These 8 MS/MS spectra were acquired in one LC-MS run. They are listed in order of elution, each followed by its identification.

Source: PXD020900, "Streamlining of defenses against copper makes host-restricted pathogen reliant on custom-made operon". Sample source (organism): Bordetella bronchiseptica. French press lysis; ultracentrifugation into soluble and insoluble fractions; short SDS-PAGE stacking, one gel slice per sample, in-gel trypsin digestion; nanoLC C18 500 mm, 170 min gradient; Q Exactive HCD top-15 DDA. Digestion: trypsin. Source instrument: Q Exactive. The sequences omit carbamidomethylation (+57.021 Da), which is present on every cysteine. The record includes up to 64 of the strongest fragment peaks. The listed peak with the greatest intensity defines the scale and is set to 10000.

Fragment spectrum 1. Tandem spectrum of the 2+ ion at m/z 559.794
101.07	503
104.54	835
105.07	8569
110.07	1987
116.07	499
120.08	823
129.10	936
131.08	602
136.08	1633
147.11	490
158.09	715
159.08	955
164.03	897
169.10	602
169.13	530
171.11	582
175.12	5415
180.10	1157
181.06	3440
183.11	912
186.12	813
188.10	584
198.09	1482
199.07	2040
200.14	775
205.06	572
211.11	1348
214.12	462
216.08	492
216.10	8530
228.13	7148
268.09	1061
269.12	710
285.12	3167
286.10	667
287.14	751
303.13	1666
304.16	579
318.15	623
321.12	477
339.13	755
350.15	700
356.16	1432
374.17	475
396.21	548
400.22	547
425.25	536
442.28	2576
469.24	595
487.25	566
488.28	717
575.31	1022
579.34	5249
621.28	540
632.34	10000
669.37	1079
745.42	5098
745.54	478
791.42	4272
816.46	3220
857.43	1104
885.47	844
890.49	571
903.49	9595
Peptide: SQSALGSAIER
Posterior probability: 99%
Chemical formula: C45H79N15O18
Theoretical neutral mass: 1117.5728 Da
Organism: Bordetella bronchiseptica
Fragment assignments: 101.07 Q immonium, 131.08 internal-SA-28, 158.09 y1-17, 159.08 internal-SA, 171.11 internal-LG, 175.12 y1, 188.10 a2, 198.09 b2-18, 199.07 b2-17, 216.10 b2, 285.12 b3-18, 286.10 b3-17, 287.14 y2-17, 303.13 b3, 304.16 y2, 356.16 b4-18, 374.17 b4, 400.22 y3-17, 469.24 b5-18, 487.25 b5, 488.28 y4, 575.31 y5, 632.34 y6, 745.42 y7, 816.46 y8, 885.47 y9-18, 903.49 y9

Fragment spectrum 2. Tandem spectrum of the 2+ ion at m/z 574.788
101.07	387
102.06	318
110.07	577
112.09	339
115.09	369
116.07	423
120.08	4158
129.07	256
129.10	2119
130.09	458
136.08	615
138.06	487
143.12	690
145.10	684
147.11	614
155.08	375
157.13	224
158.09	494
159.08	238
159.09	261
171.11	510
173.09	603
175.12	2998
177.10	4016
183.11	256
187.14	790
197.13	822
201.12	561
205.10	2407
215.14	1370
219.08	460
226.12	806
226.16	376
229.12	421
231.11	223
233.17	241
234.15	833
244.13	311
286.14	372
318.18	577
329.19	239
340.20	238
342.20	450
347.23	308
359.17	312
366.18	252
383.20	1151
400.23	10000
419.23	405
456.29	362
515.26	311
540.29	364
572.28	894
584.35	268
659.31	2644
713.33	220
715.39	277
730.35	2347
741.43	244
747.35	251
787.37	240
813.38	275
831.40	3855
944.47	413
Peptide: GFITASGDPQR
Posterior probability: 99%
Chemical formula: C49H77N15O17
Theoretical neutral mass: 1147.5622 Da
Organism: Bordetella bronchiseptica
Fragment assignments: 101.07 Q immonium, 112.09 R-17 immonium, 120.08 F immonium, 145.10 internal-TA-28, 155.08 internal-TA-18, 158.09 y1-17, 159.08 internal-AS, 173.09 internal-TA, 175.12 y1, 177.10 a2, 187.14 internal-IT-28, 197.13 internal-IT-18, 205.10 b2, 215.14 internal-IT, 226.12 internal-PQ, 318.18 b3, 383.20 y3-17, 400.23 y3, 419.23 b4, 515.26 y4, 572.28 y5, 659.31 y6, 730.35 y7, 813.38 y8-18, 831.40 y8, 944.47 y9

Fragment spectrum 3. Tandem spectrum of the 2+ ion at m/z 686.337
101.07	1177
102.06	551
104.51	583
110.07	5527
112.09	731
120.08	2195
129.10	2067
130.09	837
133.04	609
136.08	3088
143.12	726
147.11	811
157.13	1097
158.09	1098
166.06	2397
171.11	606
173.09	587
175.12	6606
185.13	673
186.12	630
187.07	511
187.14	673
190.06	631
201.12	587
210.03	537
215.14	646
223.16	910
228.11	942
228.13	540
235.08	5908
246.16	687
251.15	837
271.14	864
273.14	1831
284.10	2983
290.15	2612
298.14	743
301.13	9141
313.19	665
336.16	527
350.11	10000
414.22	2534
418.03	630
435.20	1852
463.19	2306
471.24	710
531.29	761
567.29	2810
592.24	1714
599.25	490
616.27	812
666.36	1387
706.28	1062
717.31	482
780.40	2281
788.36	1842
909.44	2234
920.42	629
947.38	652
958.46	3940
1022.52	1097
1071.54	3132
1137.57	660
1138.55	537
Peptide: YHLGLATPNDDR
Posterior probability: 99%
Chemical formula: C59H90N18O20
Theoretical neutral mass: 1370.6579 Da
Organism: Bordetella bronchiseptica
Fragment assignments: 110.07 H immonium, 112.09 R-17 immonium, 136.08 Y immonium, 158.09 y1-17, 175.12 y1, 273.14 a2, 290.15 y2, 301.13 b2, 414.22 b3, 471.24 b4, 599.25 y5-17, 616.27 y5, 717.31 y6, 788.36 y7, 958.46 y9, 1071.54 y10

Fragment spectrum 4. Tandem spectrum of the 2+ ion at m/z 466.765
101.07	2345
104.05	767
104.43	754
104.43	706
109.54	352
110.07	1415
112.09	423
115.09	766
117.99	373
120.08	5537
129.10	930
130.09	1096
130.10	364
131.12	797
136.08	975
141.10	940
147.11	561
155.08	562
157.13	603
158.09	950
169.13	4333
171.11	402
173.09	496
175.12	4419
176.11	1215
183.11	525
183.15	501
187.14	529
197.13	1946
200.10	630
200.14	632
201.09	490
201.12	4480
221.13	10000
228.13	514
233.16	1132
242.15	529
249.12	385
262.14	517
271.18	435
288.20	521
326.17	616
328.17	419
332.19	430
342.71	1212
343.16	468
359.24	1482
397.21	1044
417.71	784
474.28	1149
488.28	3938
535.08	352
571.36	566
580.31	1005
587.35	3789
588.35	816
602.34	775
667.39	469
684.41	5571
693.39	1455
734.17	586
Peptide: TFPVEAIR
Posterior probability: 99%
Chemical formula: C43H69N11O12
Theoretical neutral mass: 931.5127 Da
Organism: Bordetella bronchiseptica
Fragment assignments: 112.09 R-17 immonium, 120.08 F immonium, 158.09 y1-17, 169.13 internal-PV-28, 173.09 internal-EA-28, 175.12 y1, 197.13 internal-PV, 201.09 internal-EA, 221.13 a2, 249.12 b2, 271.18 y2-17, 288.20 y2, 326.17 internal-PVE, 328.17 b3-18, 342.71 y6(2+), 359.24 y3, 397.21 internal-PVEA, 488.28 y4, 587.35 y5, 667.39 y6-17, 684.41 y6

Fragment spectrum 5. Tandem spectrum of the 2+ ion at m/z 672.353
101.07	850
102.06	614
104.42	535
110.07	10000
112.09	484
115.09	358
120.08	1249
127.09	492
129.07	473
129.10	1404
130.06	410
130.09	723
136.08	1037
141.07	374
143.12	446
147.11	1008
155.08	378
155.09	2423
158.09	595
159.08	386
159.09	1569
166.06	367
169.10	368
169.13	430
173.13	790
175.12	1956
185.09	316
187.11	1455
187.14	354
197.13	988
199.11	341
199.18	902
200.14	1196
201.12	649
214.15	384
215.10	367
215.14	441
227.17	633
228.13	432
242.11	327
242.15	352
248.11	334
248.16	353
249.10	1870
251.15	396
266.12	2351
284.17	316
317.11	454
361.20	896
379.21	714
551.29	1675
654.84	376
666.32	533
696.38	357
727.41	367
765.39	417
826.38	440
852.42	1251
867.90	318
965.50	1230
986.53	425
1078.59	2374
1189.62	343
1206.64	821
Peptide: HQLLSVDQFTR
Posterior probability: 90%
Chemical formula: C59H94N18O18
Theoretical neutral mass: 1342.6993 Da
Organism: Bordetella bronchiseptica
Fragment assignments: 101.07 Q immonium, 110.07 H immonium, 112.09 R-17 immonium, 120.08 F immonium, 158.09 y1-17, 169.10 internal-SV-18, 173.13 internal-LS-28, 175.12 y1, 187.11 internal-SV, 199.18 internal-LL-28, 201.12 internal-LS, 214.15 internal-QL-28, 215.10 internal-VD, 227.17 internal-LL, 242.15 internal-QL, 248.11 b2-18, 249.10 b2-17, 266.12 b2, 361.20 b3-18, 379.21 b3, 551.29 y4, 666.32 y5, 765.39 y6, 852.42 y7, 965.50 y8, 1078.59 y9, 1189.62 y10-17, 1206.64 y10

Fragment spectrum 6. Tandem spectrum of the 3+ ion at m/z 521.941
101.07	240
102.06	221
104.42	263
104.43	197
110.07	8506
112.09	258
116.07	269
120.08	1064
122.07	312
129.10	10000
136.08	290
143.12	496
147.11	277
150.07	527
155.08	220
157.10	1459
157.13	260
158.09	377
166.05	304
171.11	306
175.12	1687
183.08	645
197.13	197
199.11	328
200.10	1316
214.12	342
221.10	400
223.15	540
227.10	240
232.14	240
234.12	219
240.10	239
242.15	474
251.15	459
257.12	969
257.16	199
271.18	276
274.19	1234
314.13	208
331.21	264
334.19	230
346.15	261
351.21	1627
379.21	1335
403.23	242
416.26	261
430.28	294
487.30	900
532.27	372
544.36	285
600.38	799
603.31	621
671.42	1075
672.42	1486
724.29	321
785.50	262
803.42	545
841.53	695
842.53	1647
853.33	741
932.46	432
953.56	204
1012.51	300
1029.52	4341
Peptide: GVGALHPESLAEEVR
Posterior probability: 99%
Chemical formula: C67H110N20O23
Theoretical neutral mass: 1562.8053 Da
Organism: Bordetella bronchiseptica
Fragment assignments: 102.06 E immonium, 110.07 H immonium, 112.09 R-17 immonium, 129.10 a2, 157.10 b2, 158.09 y1-17, 175.12 y1, 199.11 internal-PE-28, 214.12 b3, 223.15 internal-LH-28, 227.10 internal-PE, 242.15 internal-GAL, 251.15 internal-LH, 257.16 y2-17, 274.19 y2, 314.13 internal-PES, 379.21 internal-GALH, 403.23 y3, 532.27 y4, 603.31 y5, 803.42 y7, 932.46 y8, 1029.52 y9

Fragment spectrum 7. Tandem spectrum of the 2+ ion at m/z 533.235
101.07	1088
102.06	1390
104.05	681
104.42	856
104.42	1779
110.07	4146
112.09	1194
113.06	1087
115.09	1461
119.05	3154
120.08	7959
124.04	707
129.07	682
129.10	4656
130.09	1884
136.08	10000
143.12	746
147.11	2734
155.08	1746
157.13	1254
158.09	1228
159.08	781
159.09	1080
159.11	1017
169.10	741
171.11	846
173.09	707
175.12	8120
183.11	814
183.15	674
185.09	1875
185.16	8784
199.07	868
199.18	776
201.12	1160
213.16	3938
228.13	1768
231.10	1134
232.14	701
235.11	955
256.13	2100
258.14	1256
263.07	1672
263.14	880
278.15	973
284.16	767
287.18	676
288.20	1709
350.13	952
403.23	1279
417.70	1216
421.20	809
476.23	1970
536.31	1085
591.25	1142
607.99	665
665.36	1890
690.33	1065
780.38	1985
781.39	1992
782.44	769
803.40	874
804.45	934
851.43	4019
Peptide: M[+15.9949]DLVDWDR
Posterior probability: 90%
Chemical formula: C45H68N12O16S
Theoretical neutral mass: 1064.4597 Da
Organism: Bordetella bronchiseptica
Fragment assignments: 104.05 M immonium, 112.09 R-17 immonium, 158.09 y1-17, 159.09 W immonium, 175.12 y1, 199.07 b2-64, 263.07 b2, 476.23 y3, 591.25 y4, 803.40 y6
Probably co-isolated: VLADYVIDR/2 at m/z 532.29, with 213.16 b2, 403.23 y3, 665.36 y5, 780.38 y6, 851.43 y7

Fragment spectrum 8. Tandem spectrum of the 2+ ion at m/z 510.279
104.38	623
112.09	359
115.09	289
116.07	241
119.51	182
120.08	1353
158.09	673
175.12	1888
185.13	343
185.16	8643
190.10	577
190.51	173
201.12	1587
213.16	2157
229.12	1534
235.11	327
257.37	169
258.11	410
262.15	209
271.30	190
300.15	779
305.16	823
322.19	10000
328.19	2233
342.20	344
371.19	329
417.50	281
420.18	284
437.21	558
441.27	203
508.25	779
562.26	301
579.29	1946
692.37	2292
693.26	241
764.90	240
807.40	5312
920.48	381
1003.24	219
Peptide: VIDLAADFR
Posterior probability: 99%
Chemical formula: C46H74N12O14
Theoretical neutral mass: 1018.5447 Da
Organism: Bordetella bronchiseptica
Fragment assignments: 112.09 R-17 immonium, 120.08 F immonium, 158.09 y1-17, 175.12 y1, 185.13 internal-LA, 185.16 a2, 201.12 internal-ID-28, 213.16 b2, 229.12 internal-ID, 258.11 internal-AAD, 300.15 internal-DLA, 305.16 y2-17, 322.19 y2, 328.19 b3, 342.20 internal-IDL, 371.19 internal-DLAA, 437.21 y3, 441.27 b4, 508.25 y4, 562.26 y5-17, 579.29 y5, 692.37 y6, 807.40 y7, 920.48 y8